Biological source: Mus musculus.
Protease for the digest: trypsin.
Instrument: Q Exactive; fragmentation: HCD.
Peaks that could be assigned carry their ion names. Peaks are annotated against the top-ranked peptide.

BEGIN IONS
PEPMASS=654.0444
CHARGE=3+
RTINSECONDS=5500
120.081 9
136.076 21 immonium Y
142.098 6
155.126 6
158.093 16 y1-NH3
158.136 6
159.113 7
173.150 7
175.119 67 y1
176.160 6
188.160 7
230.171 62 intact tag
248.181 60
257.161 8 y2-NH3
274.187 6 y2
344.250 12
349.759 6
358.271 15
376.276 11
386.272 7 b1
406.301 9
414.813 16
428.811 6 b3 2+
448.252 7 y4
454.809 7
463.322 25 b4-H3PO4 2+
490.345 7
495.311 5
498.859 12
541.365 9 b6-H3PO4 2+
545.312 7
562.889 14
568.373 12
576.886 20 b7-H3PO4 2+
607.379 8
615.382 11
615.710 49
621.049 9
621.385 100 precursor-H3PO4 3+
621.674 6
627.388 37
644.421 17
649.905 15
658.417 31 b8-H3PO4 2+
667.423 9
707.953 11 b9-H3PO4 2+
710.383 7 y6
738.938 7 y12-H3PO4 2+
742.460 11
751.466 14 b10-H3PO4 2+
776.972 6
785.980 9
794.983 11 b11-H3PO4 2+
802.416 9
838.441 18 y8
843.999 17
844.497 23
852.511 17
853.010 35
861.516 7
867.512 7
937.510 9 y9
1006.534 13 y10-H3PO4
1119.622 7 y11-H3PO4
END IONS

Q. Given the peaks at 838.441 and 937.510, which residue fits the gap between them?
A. Observed 99.069, residue mass 99.068, matched to valine (V).

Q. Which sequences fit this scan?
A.
1) [+229.1629]-RK[+229.1629]LS[+79.9663]VGAYVSSVR: 0.99

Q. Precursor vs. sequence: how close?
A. Compared with the calculated m/z (654.0430), the error amounts to +2.1 ppm.

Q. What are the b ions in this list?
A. b1 and b3.

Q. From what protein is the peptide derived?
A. SEC23-interacting protein (Sec23ip, Q6NZC7), residues 745 to 757.

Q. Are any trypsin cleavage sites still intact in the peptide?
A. Total missed: 2 (after R1 and K2).